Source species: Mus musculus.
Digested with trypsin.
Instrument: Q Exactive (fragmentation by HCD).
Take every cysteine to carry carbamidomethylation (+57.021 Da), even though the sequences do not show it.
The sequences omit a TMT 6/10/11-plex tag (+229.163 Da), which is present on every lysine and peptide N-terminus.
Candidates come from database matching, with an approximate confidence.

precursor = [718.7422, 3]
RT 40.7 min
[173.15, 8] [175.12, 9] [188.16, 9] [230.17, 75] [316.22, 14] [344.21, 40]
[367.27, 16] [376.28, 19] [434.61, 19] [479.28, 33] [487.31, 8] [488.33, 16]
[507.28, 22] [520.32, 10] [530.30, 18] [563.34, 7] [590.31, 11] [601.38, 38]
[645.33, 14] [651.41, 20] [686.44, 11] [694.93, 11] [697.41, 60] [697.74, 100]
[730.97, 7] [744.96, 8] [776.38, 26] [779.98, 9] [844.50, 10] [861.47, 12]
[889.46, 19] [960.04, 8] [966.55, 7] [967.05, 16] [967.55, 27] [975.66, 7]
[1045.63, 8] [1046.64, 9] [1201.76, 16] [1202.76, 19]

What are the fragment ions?
tag ion 230.17
a1 316.22
b1 344.21
y2^2 367.27
y1 376.28
a2 479.28
y4^2 488.33
b2 507.28
b3-64 590.31
y6^2 601.38
y8^2 686.44
p-64^3 697.41
p-64^3 M+1 697.74
b5-64 776.38
b6-64 889.46
y4 975.66
y6 1201.76
y6 M+1 1202.76

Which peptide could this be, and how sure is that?
NYM(ox)EGLPELEKK
Probability: 99%

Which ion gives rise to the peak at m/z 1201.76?
Peak m/z 1201.76 -> y6: the last 6 residues (PELEKK), charge 1+.

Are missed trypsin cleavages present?
1 missed, following K11.

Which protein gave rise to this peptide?
Mitogen-activated protein kinase 12 (Mapk12, O08911), residues 260 to 271.

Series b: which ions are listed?
b1 and b2.